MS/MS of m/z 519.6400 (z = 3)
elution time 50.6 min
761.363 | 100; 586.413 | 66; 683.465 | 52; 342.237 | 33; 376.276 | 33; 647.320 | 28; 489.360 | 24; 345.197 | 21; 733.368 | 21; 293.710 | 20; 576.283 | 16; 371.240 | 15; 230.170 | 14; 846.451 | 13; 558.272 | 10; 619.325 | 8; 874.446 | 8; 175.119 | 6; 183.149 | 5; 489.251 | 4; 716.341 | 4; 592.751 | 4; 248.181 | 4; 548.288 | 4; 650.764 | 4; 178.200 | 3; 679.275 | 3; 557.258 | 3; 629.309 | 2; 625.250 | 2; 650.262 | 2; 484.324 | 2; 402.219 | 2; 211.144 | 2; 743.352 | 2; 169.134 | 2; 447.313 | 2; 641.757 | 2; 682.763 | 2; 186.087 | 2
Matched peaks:
376.276  y1 +K(tmt)
489.360  y2 +L
586.413  y3 +P
293.710  y3^2+
683.465  y4 +P
342.237  y4^2+
345.197  b1 +(tmt)-N(deam)
402.219  b2 +G
489.251  b3 +S
576.283  b4 +S
647.320  b5 +A
761.363  b6 +N
874.446  b7 +I
558.272  b4-H2O
629.309  b5-H2O
743.352  b6-H2O
548.288  a4
619.325  a5
733.368  a6
846.451  a7
183.149  int IP-CO
186.087  int AN
211.144  int IP
230.170  whole tag
Ranked matches:
#1 (tmt)-N(deam)GSSANIPPLK(tmt) | 0.99
Molecular formula: C63[13C]8H119N15[15N]2O21
Monoisotopic mass: 1555.8976 Da
Matched intensity: 89%
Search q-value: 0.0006
Measured neutral mass: 1555.898 Da

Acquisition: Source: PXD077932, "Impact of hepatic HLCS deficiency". Sample from Mus musculus. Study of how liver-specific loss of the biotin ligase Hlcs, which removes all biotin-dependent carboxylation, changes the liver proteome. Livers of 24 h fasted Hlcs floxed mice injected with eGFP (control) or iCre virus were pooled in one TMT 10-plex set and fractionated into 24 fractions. Experimental condition: run type: fraction series; material: liver; genotype: Hlcs floxed; time: 24 h fasted; tmt mix: eGFP-injected control and iCre-injected Hlcs liver knockout; fraction: 3. Proteolysis: trypsin. Fragmentation by HCD; spectra measured on Orbitrap Fusion Lumos.